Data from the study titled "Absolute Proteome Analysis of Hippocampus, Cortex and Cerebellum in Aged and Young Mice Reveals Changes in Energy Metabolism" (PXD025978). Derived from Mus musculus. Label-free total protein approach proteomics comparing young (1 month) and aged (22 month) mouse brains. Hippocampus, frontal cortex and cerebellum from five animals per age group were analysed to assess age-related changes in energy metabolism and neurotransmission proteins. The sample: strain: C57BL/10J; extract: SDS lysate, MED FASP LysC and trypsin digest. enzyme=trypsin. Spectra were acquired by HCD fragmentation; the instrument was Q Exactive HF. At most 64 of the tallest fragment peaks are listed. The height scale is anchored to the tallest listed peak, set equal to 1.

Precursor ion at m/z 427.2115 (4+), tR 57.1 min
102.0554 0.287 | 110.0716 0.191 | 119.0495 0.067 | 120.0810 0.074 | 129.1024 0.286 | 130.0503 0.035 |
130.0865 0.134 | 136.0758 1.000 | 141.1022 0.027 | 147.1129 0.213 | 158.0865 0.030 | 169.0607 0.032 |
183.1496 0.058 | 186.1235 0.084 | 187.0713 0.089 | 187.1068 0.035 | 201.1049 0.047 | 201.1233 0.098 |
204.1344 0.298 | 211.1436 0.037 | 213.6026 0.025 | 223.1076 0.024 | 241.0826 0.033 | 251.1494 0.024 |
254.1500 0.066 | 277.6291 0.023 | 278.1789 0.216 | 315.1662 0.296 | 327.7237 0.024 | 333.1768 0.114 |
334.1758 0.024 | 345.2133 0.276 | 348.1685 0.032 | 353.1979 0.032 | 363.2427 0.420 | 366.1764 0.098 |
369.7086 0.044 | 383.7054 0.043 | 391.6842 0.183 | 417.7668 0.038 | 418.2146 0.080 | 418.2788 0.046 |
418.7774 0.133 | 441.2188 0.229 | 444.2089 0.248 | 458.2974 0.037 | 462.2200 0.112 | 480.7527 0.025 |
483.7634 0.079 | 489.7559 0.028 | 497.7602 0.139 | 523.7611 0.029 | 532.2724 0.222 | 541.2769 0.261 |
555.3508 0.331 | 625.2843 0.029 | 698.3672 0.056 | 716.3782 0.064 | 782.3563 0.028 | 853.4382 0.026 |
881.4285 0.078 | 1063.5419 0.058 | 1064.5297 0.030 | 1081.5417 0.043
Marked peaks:
* 147.1129 = y1 +K
* 204.1344 = y2 +G
* 333.1768 = y3 +E
* 462.2200 = y4 +E
* 625.2843 = y5 +Y
* 366.1764 = b3 +DLH
* 782.3563 = b6 +MER
* 391.6842 = b6^2
* 881.4285 = b7 +V
* 441.2188 = b7^2
* 497.7602 = b8^2 +I
* 1081.5417 = b9 +S
* 541.2769 = b9^2
* 129.1024 = y1-18
* 130.0865 = y1-17
* 186.1235 = y2-18
* 187.1068 = y2-17
* 315.1662 = y3-18
* 158.0865 = y3-18^2
* 444.2089 = y4-18
* 348.1685 = b3-18
* 1063.5419 = b9-18
* 532.2724 = b9-18^2
* 201.1233 = a2
* 853.4382 = a7
* 169.0607 = int(EG-18)
* 187.0713 = int(EG)
* 251.1494 = int(LH)
* 102.0554 = imm(E)
* 110.0716 = imm(H)
* 136.0758 = imm(Y)
Putative IDs:
#1 DLHMERVISYEEGK | secure
Calculated mass: 1704.8141 Da
Matched intensity: 66%
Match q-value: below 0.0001
Protein's organism: Mus musculus
Neutral mass: 1704.817 Da
Order not fixed by the main ion series: D1-H3, M4-R6